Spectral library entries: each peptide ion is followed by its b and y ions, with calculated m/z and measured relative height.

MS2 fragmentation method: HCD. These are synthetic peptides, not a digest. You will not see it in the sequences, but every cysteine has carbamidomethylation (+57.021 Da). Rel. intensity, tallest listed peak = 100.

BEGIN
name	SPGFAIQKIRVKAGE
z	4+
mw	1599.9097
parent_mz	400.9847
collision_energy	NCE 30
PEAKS
<148.060, 33> [y1];
<185.092, 12> [b2];
<205.082, 7> [y2];
<242.114, 4> [b3];
<330.195, 1> [y6^2];
<381.240, 4> [y10^3];
<386.737, 16> [y7^2];
<389.182, 5> [b4];
<404.214, 5> [y4];
<404.919, 13> [y11^3];
<450.785, 54> [y8^2];
<453.942, 13> [y12^3];
<460.219, 11> [b5];
<472.949, 38> [y13^3];
<485.293, 2> [b14^3];
<503.282, 5> [y5];
<505.300, 43> [y14^3];
<514.814, 72> [y9^2];
<571.356, 52> [y10^2];
<573.303, 1> [b6];
<599.359, 3> [b11^2];
<606.875, 100> [y11^2];
<659.383, 9> [y6];
<680.409, 11> [y12^2];
<708.920, 28> [y13^2];
<772.468, 14> [y7];
<900.562, 10> [y8];
<1028.621, 7> [y9];
<1141.705, 1> [y10]
END

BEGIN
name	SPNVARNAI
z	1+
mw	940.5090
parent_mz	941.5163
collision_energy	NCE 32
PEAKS
<185.092, 26> [b2];
<299.135, 44> [b3];
<398.203, 82> [b4];
<469.241, 49> [b5];
<473.283, 41> [y4];
<544.320, 28> [y5];
<625.342, 100> [b6];
<739.385, 48> [b7];
<810.422, 40> [b8]
END

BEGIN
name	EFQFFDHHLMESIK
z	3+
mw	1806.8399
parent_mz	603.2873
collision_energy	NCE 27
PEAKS
<147.113, 15> [y1];
<260.197, 3> [y2];
<277.118, 6> [b2];
<347.229, 6> [y3];
<405.177, 5> [b3];
<429.231, 7> [y7^2];
<476.271, 4> [y4];
<497.761, 28> [y8^2];
<555.274, 25> [y9^2];
<601.275, 1> [b9^2];
<607.312, 10> [y5];
<628.808, 53> [y10^2];
<702.342, 100> [y11^2];
<720.396, 9> [y6];
<731.316, 2> [b11^2];
<766.372, 30> [y12^2];
<774.832, 2> [b12^2];
<839.906, 5> [y13^2];
<857.455, 11> [y7];
<994.514, 3> [y8];
<1109.541, 2> [y9];
<1256.609, 2> [y10]
END

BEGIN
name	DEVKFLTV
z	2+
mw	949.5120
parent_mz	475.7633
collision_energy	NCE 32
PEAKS
<118.086, 70> [y1];
<219.134, 57> [y2];
<245.077, 100> [b2];
<344.145, 18> [b3];
<607.381, 42> [y5];
<619.309, 35> [b5];
<706.450, 43> [y6];
<732.393, 34> [b6];
<833.440, 11> [b7]
END

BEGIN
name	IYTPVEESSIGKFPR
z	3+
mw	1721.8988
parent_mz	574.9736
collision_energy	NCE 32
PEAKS
<175.119, 8> [y1];
<272.172, 13> [y2];
<277.155, 42> [b2];
<302.682, 5> [y5^2];
<378.202, 10> [b3];
<419.240, 19> [y3];
<446.256, 6> [y8^2];
<510.777, 5> [y9^2];
<547.335, 6> [y4];
<574.324, 20> [b5];
<575.299, 47> [y10^2];
<604.357, 38> [y5];
<624.833, 31> [y11^2];
<673.359, 100> [y12^2];
<717.441, 9> [y6];
<723.883, 58> [y13^2];
<804.473, 13> [y7];
<891.505, 25> [y8];
<1020.547, 25> [y9];
<1149.590, 37> [y10];
<1248.658, 10> [y11];
<1345.711, 2> [y12]
END

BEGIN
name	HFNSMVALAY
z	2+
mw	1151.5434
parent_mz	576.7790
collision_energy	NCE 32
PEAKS
<182.081, 49> [y1];
<253.118, 27> [y2];
<285.135, 6> [b2];
<309.129, 6> [b5^2];
<358.663, 17> [b6^2];
<366.202, 1> [y3];
<394.181, 17> [b7^2];
<399.178, 2> [b3];
<486.210, 6> [b4];
<617.250, 25> [b5];
<716.318, 46> [b6];
<787.356, 100> [b7];
<900.440, 21> [b8];
<971.477, 7> [b9]
END

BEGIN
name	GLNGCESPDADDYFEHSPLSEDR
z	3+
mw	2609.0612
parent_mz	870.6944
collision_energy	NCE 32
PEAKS
<171.113, 30> [b2];
<175.119, 42> [y1];
<285.156, 15> [b3];
<290.146, 27> [y2];
<342.177, 21> [b4];
<419.188, 7> [y3];
<470.728, 8> [y8^2];
<502.208, 4> [b5];
<506.221, 19> [y4];
<608.783, 5> [y10^2];
<619.305, 6> [y5];
<631.250, 2> [b6];
<690.315, 18> [y11^2];
<716.357, 100> [y6];
<747.828, 15> [y12^2];
<803.389, 83> [y7];
<805.342, 11> [y13^2];
<840.860, 34> [y14^2];
<898.374, 15> [y15^2];
<940.448, 64> [y8];
<946.900, 95> [y16^2];
<990.416, 54> [y17^2];
<1054.938, 13> [y18^2];
<1069.491, 41> [y9];
<1134.953, 7> [y19^2];
<1163.464, 13> [y20^2];
<1216.559, 29> [y10];
<1379.623, 19> [y11];
<1494.650, 14> [y12];
<1609.677, 7> [y13];
<1680.714, 6> [y14];
<1795.741, 3> [y15];
<1892.793, 3> [y16]
END

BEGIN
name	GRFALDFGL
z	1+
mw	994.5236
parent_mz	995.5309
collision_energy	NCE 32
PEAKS
<214.130, 8> [b2];
<336.192, 3> [y3];
<361.198, 4> [b3];
<432.235, 4> [b4];
<545.319, 5> [b5];
<564.303, 1> [y5];
<660.346, 100> [b6];
<807.415, 3> [b7];
<864.436, 3> [b8]
END

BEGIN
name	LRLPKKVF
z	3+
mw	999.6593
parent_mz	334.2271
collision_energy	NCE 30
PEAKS
<166.086, 87> [y1];
<192.142, 3> [b3^2];
<265.155, 7> [y2];
<270.192, 93> [b2];
<304.716, 4> [b5^2];
<309.702, 11> [y5^2];
<366.244, 8> [y6^2];
<368.763, 63> [b6^2];
<383.277, 72> [b3];
<393.250, 16> [y3];
<418.297, 53> [b7^2];
<444.295, 5> [y7^2];
<480.329, 5> [b4];
<521.345, 12> [y4];
<608.424, 100> [b5];
<618.397, 9> [y5];
<736.519, 11> [b6]
END

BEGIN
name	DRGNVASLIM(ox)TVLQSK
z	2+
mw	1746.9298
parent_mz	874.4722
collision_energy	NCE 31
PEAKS
<147.113, 20> [y1];
<234.145, 100> [y2];
<272.135, 10> [b2];
<362.203, 55> [y3];
<463.756, 30> [b9^2];
<475.287, 95> [y4];
<537.274, 15> [b10^2];
<542.268, 20> [b5];
<574.356, 10> [y5];
<587.798, 15> [b11^2];
<613.305, 35> [b6];
<675.404, 25> [y6];
<700.337, 15> [b7];
<813.421, 50> [b8];
<816.959, 10> [y15^2];
<926.505, 70> [b9];
<1073.541, 10> [b10];
<1273.657, 40> [b12];
<1386.741, 15> [b13];
<1514.800, 10> [b14]
END

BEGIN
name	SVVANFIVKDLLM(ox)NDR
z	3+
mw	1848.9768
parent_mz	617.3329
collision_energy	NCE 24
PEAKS
<175.119, 1> [y1];
<187.108, 27> [b2];
<286.176, 7> [b3];
<357.213, 2> [b4];
<510.761, 3> [y8^2];
<551.224, 4> [y4];
<560.295, 5> [y9^2];
<616.837, 7> [y10^2];
<664.308, 3> [y5];
<690.371, 7> [y11^2];
<747.393, 15> [y12^2];
<777.392, 1> [y6];
<782.911, 40> [y13^2];
<832.445, 100> [y14^2];
<892.419, 2> [y7];
<1020.514, 2> [y8];
<1073.599, 1> [b10];
<1119.583, 2> [y9]
END

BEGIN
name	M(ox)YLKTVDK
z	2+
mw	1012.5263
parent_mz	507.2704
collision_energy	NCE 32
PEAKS
<147.113, 55> [y1];
<262.140, 53> [y2];
<311.106, 39> [b2];
<361.208, 16> [y3];
<424.190, 28> [b3];
<462.256, 47> [y4];
<590.351, 63> [y5];
<703.435, 100> [y6];
<866.498, 31> [y7];
<867.428, 19> [b7]
END

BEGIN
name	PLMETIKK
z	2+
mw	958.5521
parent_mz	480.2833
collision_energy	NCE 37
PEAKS
<147.113, 41> [y1];
<211.144, 85> [b2];
<275.208, 79> [y2];
<342.185, 14> [b3];
<388.292, 19> [y3];
<431.757, 1> [y7^2];
<471.227, 17> [b4];
<489.340, 34> [y4];
<572.275, 14> [b5];
<618.382, 30> [y5];
<749.423, 100> [y6];
<862.507, 64> [y7]
END

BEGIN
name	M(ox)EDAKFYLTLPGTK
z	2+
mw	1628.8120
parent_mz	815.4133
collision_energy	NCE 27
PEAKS
<392.112, 13> [b3];
<402.235, 100> [y4];
<463.149, 13> [b4];
<515.319, 7> [y5];
<616.366, 13> [y6];
<729.451, 13> [y7];
<738.313, 7> [b6];
<892.514, 20> [y8];
<1039.582, 27> [y9];
<1115.508, 7> [b9];
<1167.677, 7> [y10];
<1228.592, 13> [b10]
END